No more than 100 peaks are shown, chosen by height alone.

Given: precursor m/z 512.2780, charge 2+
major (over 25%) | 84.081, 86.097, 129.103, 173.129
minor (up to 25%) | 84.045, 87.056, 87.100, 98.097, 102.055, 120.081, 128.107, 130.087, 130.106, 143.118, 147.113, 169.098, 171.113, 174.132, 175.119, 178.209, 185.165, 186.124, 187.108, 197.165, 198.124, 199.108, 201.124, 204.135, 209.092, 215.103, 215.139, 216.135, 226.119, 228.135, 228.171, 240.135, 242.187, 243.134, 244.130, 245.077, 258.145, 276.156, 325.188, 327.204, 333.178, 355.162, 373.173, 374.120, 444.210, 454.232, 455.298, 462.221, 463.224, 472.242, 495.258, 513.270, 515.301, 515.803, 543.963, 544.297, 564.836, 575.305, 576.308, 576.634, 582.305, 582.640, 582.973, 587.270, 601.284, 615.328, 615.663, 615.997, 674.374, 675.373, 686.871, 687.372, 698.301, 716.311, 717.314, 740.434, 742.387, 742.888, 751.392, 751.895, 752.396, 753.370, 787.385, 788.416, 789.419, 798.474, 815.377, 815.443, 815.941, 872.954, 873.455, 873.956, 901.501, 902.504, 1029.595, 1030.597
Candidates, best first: {"KDLNEIYK isolated at M+1": 0.45, "KDLN[Deamidated]EIYK": 0.40}
Neutral mass: 1022.541 Da (M+1 peak)
What each peak is, assuming the first:
84.045  E-H2O immonium
84.081  K-NH3 immonium
86.097  L/I immonium
87.056  N immonium
87.100  L/I immonium M+1
102.055  E immonium
129.103  y1-H2O
130.087  y1-NH3
130.106  y1-H2O M+1
147.113  y1
216.135  a2
226.119  b2-H2O
244.130  b2
454.232  b4-NH3
582.305  b5-H2O

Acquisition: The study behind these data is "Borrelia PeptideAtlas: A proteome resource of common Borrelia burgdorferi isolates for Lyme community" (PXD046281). The sample derives from Borreliella burgdorferi. The sample: run type: fraction series; strain: B31-5A4; extract: total proteome, high pH reversed-phase fractionation; fraction: fraction 10.